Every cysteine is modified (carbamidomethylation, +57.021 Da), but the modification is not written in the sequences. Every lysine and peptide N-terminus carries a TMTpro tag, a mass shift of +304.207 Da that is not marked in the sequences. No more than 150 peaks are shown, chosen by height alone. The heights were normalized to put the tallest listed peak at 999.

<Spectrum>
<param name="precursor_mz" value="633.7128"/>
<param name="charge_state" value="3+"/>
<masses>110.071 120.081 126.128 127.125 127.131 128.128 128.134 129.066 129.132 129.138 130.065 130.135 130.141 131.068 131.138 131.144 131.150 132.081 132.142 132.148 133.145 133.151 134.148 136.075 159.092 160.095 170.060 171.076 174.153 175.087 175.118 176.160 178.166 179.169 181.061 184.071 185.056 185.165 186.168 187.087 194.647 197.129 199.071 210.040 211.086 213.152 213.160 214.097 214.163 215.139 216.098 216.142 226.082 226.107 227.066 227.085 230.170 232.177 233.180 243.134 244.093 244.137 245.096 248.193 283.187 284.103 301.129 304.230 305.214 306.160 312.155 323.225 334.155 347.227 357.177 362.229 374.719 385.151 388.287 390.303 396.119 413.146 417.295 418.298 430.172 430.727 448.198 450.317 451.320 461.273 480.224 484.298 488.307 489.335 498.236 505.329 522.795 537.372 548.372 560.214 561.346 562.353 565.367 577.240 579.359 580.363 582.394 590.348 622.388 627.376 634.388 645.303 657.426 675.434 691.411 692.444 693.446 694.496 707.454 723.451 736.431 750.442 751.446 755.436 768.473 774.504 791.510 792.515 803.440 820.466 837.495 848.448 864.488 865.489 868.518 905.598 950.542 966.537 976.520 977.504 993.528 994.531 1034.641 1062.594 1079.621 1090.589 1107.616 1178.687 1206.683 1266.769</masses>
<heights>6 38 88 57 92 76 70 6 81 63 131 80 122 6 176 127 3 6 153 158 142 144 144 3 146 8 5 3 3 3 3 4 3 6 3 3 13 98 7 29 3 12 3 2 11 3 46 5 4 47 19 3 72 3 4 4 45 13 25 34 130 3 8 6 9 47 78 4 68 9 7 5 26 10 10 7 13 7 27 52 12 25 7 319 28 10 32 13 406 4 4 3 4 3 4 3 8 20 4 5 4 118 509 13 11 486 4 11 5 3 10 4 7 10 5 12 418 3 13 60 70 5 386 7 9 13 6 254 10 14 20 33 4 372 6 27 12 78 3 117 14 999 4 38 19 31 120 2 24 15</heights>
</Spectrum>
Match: IFWNEIVLEK
Confidence: 0.99
PTMs: only the fixed ones
Calculated mass: 1898.1163 Da
Bond coverage: 9 of 9
Species: Python bivittatus
Fragment ions: 451.320 [y1], 580.363 [y2], 693.446 [y3], 347.227 [y3^2], 792.515 [y4], 905.598 [y5], 1034.641 [y6], 418.298 [b1], 565.367 [b2], 751.446 [b3], 865.489 [b4], 994.531 [b5], 1107.616 [b6], 1206.683 [b7], 562.353 [y2-18], 675.434 [y3-18], 774.504 [y4-18], 976.520 [b5-18], 977.504 [b5-17], 1090.589 [b6-17], 390.303 [a1], 537.372 [a2], 723.451 [a3], 837.495 [a4], 966.537 [a5], 1079.621 [a6], 1178.687 [a7], 185.165 [int(IV-28)], 213.160 [int(IV)], 215.139 [int(EI-28)], 216.098 [int(NE-28)], 226.082 [int(NE-18)], 243.134 [int(EI)], 244.093 [int(NE)], 301.129 [int(WN)], 306.160 [int(FW-28)], 334.155 [int(FW)], 357.177 [int(NEI)], 430.172 [int(WNE)], 448.198 [int(FWN)], 577.240 [int(FWNE)], 120.081 [imm F], 159.092 [imm W], 305.214 [whole tag], 126.128 [reporter ion], 127.125 [reporter ion], 127.131 [reporter ion], 128.128 [reporter ion], 128.134 [reporter ion], 129.132 [reporter ion], 129.138 [reporter ion], 130.135 [reporter ion], 130.141 [reporter ion], 131.138 [reporter ion], 131.144 [reporter ion], 131.150 [reporter ion], 132.142 [reporter ion], 132.148 [reporter ion], 133.145 [reporter ion], 133.151 [reporter ion], 134.148 [reporter ion], 160.095 [imm W isotope], 186.168 [int(IV-28) isotope], 214.163 [int(IV) isotope], 216.142 [int(EI-28) isotope], 227.085 [int(NE-18) isotope], 244.137 [int(EI) isotope], 245.096 [int(NE) isotope]

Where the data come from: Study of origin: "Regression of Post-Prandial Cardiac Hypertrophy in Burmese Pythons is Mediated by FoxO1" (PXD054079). The sample comes from Python bivittatus. Experimental condition: material: heart ventricle tissue; mixed: pooled feeding timepoints (TMT multiplex). Proteins were digested with trypsin. Spectra were acquired on Q Exactive HF-X. These are deconvoluted peaks, so an ion of higher charge, the precursor included, can appear at its 1+ m/z.